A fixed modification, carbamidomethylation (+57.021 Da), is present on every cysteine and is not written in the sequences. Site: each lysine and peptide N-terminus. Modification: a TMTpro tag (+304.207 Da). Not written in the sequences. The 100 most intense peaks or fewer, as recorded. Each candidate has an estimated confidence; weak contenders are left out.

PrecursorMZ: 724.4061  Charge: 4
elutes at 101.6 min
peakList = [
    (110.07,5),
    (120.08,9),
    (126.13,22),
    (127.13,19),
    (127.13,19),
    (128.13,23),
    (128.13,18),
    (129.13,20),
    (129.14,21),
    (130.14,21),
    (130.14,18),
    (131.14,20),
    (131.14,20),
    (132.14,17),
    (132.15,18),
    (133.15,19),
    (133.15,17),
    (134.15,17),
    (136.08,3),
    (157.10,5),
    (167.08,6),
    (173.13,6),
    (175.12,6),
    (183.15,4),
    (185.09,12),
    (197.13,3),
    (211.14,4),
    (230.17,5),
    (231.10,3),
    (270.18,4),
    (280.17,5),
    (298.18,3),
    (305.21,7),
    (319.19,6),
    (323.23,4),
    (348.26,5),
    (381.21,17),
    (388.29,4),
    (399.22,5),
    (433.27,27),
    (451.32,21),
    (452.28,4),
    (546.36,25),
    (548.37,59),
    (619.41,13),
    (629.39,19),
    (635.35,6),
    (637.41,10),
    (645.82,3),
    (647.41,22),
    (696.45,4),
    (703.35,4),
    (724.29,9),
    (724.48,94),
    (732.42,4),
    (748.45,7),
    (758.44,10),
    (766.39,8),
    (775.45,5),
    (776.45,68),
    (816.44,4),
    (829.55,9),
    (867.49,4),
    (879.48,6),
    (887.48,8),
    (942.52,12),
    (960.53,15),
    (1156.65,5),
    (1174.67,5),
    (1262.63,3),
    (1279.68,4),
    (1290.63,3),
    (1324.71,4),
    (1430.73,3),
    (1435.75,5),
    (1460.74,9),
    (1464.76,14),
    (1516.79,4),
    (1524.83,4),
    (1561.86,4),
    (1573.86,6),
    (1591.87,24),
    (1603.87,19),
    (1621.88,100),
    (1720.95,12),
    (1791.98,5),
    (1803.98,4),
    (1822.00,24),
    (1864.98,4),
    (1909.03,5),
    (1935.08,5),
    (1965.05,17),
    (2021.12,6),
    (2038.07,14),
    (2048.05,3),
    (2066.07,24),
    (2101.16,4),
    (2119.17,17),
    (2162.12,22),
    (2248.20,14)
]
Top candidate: QITEPSITVPSIGLSAEPLAPK, carrying a calcium ion in place of two protons (+37.947 Da) at an undetermined site - probable
Source protein: Microtubule-associated protein 2 (Map2, P15146)
Species: Rattus norvegicus
Matched peaks:
- 126.13: reporter ion
- 127.13: reporter ion
- 127.13: reporter ion
- 128.13: reporter ion
- 128.13: reporter ion
- 129.13: reporter ion
- 129.14: reporter ion
- 130.14: reporter ion
- 130.14: reporter ion
- 131.14: reporter ion
- 131.14: reporter ion
- 132.14: reporter ion
- 132.15: reporter ion
- 133.15: reporter ion
- 133.15: reporter ion
- 134.15: reporter ion
- 157.10: PS-CO internal
- 167.08: PS-H2O internal
- 183.15: PL-CO internal
- 185.09: PS internal
- 197.13: VP internal
- 211.14: PL internal
- 231.10: TE internal
- 280.17: PSI-H2O internal
- 298.18: PSI internal
- 305.21: intact tag
- 399.22: PSIT internal
- 433.27: b(1)+
- 451.32: y(1)+
- 546.36: b(2)+
- 548.37: y(2)+
- 619.41: y(3)+
- 629.39: b(3)-H2O+
- 647.41: b(3)+
- 748.45: a(4)+
- 758.44: b(4)-H2O+
- 776.45: b(4)+
- 829.55: y(5)+
- 942.52: b(6)-H2O+
- 960.53: b(6)+
- 1156.65: b(8)-H2O+
- 1174.67: b(8)+
- 1324.71: y(10)+
- 1524.83: y(12)+
- 1603.87: y(13)-H2O+
- 1621.88: y(13)+
- 1720.95: y(14)+
- 1803.98: y(15)-H2O+
- 1822.00: y(15)+
- 1935.08: y(16)+
- 2038.07: a(17)+
- 2048.05: b(17)-H2O+
- 2066.07: b(17)+
- 2101.16: y(18)-H2O+
- 2119.17: y(18)+
- 2248.20: y(19)+

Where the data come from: Taxon: Rattus norvegicus. Sample details: material: hippocampus; time: young adult (8 weeks old at start); tmt mix: ethanol gavage and water gavage rats; fraction: 6. enzyme=trypsin. These spectra were measured on Q Exactive HF.